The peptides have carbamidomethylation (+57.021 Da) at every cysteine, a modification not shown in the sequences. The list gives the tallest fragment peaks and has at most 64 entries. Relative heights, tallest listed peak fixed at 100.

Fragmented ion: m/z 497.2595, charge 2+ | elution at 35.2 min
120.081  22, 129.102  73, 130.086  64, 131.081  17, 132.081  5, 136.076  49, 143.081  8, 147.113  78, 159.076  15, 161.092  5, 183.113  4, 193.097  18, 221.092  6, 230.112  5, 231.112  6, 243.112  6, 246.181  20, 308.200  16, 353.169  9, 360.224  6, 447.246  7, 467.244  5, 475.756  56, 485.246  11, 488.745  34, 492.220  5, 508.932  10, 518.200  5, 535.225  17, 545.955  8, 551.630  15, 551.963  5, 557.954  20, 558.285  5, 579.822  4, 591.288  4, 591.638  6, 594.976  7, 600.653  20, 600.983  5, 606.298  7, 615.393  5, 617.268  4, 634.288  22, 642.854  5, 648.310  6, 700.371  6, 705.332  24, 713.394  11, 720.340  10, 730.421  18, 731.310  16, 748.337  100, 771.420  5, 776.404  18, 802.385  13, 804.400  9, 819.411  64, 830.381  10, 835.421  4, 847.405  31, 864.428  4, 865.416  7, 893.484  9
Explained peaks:
147.113: y1 +K
246.181: y2 +V
360.224: y3 +N
615.393: y5 +RV
308.200: y5^2+
730.421: y6 +D
893.484: y7 +Y
447.246: y7^2+
535.225: b4
634.288: b5 +V
748.337: b6 +N
847.405: b7 +V
129.102: y1-H2O
130.086: y1-NH3
713.394: y6-NH3
518.200: b4-NH3
617.268: b5-NH3
731.310: b6-NH3
830.381: b7-NH3
606.298: a5
720.340: a6
819.411: a7
488.745: p-NH3^2+
485.246: int(DRVN)
136.076: Y immonium
ID: [Carbamyl]-GYDRVNVK
Estimated confidence: 90%
PTMs: carbamylation on the N-terminus | Error: +0.5 ppm | Explained intensity: 63% | Bond coverage: 7 of 7 | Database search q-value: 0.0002 | Taxon: Trichoplusia ni

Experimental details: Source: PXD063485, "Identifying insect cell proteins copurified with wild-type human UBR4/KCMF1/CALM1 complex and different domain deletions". The sample was sourced from Trichoplusia ni. Proteins were subjected to digestion with trypsin. Fragmentation: HCD; instrument: Orbitrap Exploris 480.